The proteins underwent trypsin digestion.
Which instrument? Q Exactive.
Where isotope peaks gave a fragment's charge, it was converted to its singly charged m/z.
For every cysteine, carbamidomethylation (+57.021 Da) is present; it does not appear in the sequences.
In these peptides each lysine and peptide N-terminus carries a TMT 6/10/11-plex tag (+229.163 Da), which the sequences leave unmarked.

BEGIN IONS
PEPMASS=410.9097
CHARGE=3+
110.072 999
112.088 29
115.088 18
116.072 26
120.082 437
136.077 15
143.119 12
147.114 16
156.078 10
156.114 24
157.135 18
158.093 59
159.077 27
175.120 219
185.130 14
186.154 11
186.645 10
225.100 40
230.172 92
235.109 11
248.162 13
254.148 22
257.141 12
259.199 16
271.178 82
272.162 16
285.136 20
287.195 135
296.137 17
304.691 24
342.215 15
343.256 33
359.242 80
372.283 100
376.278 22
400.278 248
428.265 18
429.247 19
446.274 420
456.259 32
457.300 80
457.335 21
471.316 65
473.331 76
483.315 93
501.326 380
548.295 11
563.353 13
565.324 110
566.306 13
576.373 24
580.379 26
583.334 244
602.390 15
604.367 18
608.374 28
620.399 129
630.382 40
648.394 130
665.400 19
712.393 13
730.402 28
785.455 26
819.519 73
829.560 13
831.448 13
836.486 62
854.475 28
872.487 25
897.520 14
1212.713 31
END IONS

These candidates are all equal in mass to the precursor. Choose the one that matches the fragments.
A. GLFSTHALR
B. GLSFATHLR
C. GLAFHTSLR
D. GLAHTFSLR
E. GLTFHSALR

Result: E, GLTFHSALR. Matched b and y ions per candidate: 6 for A, 4 for B, 5 for C, 7 for D and 12 for E.

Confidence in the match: confident
Marked peaks:
  175.120 y1
  359.242 y3
  446.274 y4
  583.334 y5
  730.402 y6
  831.448 y7
  287.195 b1
  400.278 b2
  501.326 b3
  648.394 b4
  785.455 b5
  872.487 b6
  158.093 y1-NH3
  271.178 y2-NH3
  342.215 y3-NH3
  428.265 y4-H2O
  429.247 y4-NH3
  565.324 y5-H2O
  566.306 y5-NH3
  712.393 y6-H2O
  483.315 b3-H2O
  630.382 b4-H2O
  854.475 b6-H2O
  259.199 a1
  372.283 a2
  473.331 a3
  620.399 a4
  157.135 internal AL-CO
  159.077 internal SA
  185.130 internal AL
  225.100 internal HS
  257.141 internal FH-CO
  272.162 internal SAL
  285.136 internal FH
  296.137 internal HSA
  110.072 Imm-H
  112.088 Imm-R-NH3
  120.082 Imm-F
  230.172 intact tag